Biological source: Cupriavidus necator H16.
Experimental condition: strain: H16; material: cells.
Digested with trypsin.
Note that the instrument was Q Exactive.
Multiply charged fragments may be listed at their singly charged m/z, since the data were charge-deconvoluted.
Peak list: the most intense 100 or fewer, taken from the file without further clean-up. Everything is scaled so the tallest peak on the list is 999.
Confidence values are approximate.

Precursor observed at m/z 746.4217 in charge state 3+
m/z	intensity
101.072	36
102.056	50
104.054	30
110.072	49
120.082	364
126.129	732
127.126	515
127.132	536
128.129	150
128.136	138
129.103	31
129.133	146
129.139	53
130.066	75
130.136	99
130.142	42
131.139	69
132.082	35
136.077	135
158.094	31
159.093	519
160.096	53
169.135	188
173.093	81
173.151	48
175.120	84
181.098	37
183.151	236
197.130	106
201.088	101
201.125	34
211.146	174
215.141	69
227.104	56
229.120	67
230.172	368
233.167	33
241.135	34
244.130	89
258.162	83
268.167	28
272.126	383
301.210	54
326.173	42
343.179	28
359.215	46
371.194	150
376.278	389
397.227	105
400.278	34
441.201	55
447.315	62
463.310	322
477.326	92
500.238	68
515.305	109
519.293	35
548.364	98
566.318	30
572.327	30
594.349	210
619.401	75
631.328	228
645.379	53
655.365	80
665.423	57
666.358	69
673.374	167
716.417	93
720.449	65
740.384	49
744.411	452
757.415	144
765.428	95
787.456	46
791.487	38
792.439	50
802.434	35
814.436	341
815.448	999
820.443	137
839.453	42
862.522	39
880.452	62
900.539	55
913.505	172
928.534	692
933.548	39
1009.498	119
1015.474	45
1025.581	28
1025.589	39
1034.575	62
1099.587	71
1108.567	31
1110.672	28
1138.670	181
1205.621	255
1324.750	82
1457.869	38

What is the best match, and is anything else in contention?
[TMT6plex]-ETGGGLALPIWVGYMSK[TMT6plex]
Confidence: 99%

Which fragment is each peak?
E immonium 102.056; M immonium 104.054; tag reporter 126.129; tag reporter 127.126; tag reporter 127.132; tag reporter 128.129; tag reporter 128.136; tag reporter 129.133; tag reporter 129.139; tag reporter 130.136; tag reporter 130.142; tag reporter 131.139; Y immonium 136.077; W immonium 159.093; W immonium M+1 160.096; internal LP-28 183.151; internal LP 211.146; cleaved tag 230.172; internal WVG 343.179; b1 359.215; y1 376.278; internal PIW 397.227; y2 463.310; y3 594.349; b5 631.328; y9^2 655.365; a6 716.417; y4-17 740.384; b6 744.411; y4 757.415; a7 787.456; y5 814.436; b7 815.448; a8 900.539; y6 913.505; b8 928.534; b9 1025.581; y7 1099.587; a10 1110.672; b10 1138.670; b11 1324.750